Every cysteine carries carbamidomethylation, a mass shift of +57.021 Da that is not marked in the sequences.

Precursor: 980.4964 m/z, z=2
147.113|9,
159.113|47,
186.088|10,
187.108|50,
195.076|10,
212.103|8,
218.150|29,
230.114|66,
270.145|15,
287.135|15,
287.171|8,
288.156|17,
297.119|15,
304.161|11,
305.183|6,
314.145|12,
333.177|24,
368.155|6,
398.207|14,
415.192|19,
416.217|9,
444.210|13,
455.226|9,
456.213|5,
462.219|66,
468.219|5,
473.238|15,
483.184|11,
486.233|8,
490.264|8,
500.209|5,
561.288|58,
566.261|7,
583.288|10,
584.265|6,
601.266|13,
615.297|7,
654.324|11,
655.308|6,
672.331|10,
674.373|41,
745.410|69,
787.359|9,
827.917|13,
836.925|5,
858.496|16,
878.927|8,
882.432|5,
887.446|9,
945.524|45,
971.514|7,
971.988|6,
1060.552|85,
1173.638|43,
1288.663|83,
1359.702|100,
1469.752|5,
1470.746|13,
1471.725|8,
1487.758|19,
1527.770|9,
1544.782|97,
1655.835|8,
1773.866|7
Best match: SVTQGQADIDSIALVEDAK [99%]
Modified residues: none
Bond coverage: 17 of 18
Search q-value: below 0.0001
Order not fixed by the main ion series: S1-V2
Peak annotations: 147.113 (y1); 159.113 (a2); 186.088 (int(QG)); 187.108 (b2); 212.103 (int(TQ-H2O)); 218.150 (y2); 230.114 (int(TQ)); 270.145 (b3-H2O); 287.135 (int(TQG)); 288.156 (b3); 314.145 (int(QGQ)); 333.177 (y3); 398.207 (b4-H2O); 415.192 (int(TQGQ)); 416.217 (b4); 444.210 (y4-H2O); 455.226 (b5-H2O); 456.213 (b5-NH3); 462.219 (y4); 473.238 (b5); 561.288 (y5); 583.288 (b6-H2O); 584.265 (b6-NH3); 654.324 (b7-H2O); 655.308 (b7-NH3); 672.331 (b7); 674.373 (y6); 745.410 (y7); 787.359 (b8); 827.917 (y16-H2O++); 836.925 (y16++); 858.496 (y8); 878.927 (y17-NH3++); 882.432 (b9-H2O); 887.446 (y17++); 945.524 (y9); 971.988 (precursor-NH3++); 1060.552 (y10); 1173.638 (y11); 1288.663 (y12); 1359.702 (y13); 1469.752 (y14-H2O); 1470.746 (y14-NH3); 1487.758 (y14); 1544.782 (y15)

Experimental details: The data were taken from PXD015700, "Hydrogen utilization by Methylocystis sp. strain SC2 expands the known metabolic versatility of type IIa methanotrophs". Material from Methylocystis hydrogenophila was analysed. The sample: strain: SC2; material: cells. Proteins were cut into peptides with trypsin. Instrument = Q Exactive.